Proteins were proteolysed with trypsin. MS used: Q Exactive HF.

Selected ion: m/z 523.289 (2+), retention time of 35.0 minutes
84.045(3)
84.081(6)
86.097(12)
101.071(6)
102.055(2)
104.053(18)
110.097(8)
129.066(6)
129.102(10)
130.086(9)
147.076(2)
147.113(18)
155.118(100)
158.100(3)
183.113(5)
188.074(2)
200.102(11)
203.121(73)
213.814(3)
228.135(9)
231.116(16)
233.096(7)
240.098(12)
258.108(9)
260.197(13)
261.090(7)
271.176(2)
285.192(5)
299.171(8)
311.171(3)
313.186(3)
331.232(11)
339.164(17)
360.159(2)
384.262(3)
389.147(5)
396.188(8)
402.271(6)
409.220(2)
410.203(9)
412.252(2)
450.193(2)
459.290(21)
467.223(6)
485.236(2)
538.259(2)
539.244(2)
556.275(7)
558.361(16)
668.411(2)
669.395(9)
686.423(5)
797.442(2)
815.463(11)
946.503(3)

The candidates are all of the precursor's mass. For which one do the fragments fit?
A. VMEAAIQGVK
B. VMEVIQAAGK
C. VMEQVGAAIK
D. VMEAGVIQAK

Answer: C

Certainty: 99%
Peak assignments:
y1 147.113
y2 260.197
y3 331.232
y4 402.271
y5 459.290
y6 558.361
y7 686.423
y8 815.463
y9 946.503
b2 231.116
b3 360.159
y1-H2O 129.102
y1-NH3 130.086
y4-H2O 384.262
y7-NH3 669.395
a2 203.121
GA internal 129.066
GAA internal 200.102
QV internal 228.135
ME-CO internal 233.096
EQ-H2O internal 240.098
EQ internal 258.108
ME internal 261.090
VGAA internal 299.171
GAAI internal 313.186
MEQ internal 389.147
immonium E-H2O 84.045
immonium K-NH3 84.081
immonium L/I 86.097
immonium Q 101.071
immonium E 102.055
immonium M 104.053